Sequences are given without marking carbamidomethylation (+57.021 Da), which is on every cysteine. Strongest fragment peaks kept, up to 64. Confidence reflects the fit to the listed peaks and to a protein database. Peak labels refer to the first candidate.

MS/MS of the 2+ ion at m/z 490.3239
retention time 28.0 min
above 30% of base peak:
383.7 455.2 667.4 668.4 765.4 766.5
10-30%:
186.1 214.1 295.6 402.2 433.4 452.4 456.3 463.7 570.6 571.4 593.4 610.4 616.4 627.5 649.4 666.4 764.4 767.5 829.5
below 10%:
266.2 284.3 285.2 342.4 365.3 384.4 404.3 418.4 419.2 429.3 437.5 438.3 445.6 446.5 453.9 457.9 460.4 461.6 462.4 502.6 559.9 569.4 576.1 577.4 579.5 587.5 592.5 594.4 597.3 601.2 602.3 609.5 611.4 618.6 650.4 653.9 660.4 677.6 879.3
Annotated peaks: y2 +DK[Label:2H(4)] (266.2); y3 +V (365.3); y5 +IK[Label:2H(4)] (610.4); y6 +G (667.4); y7 +V (766.5); y7^2 (383.7); y8^2 +V (433.4); b3 +GGV (214.1); b9 (829.5); y5-H2O (592.5); y5-NH3 (593.4); y6-H2O (649.4); b7-H2O (597.3); a3 (186.1); a4 (285.2); a7 (587.5); y5-NH3 isotope (594.4); y6 isotope (668.4); y7 isotope (767.5)
Peptide matches:
#1 GGVVGIK[Label:2H(4)]VDK[Label:2H(4)] [high, 99%]
Mods: a SILAC label on K7 and a SILAC label on K10 | Mass error: +1.9 ppm | Taxon: Homo sapiens | Measured neutral mass: 978.633 Da | Order not shown by the fragments: I6-K7

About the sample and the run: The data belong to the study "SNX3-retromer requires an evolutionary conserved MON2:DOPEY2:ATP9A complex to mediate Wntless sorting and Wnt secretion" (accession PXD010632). organism=Homo sapiens. Sample conditions: strain: RPE-1; material: cell lysate; extract: GFP nanotrap immunoprecipitation; silac channels: GFP (light), GFP-SNX3 (medium), GFP-SNX12 (heavy). The sample was digested using trypsin. Instrument and fragmentation method: LTQ Orbitrap Velos, CID. Low-resolution MS/MS; allow 0.5 m/z on fragment masses.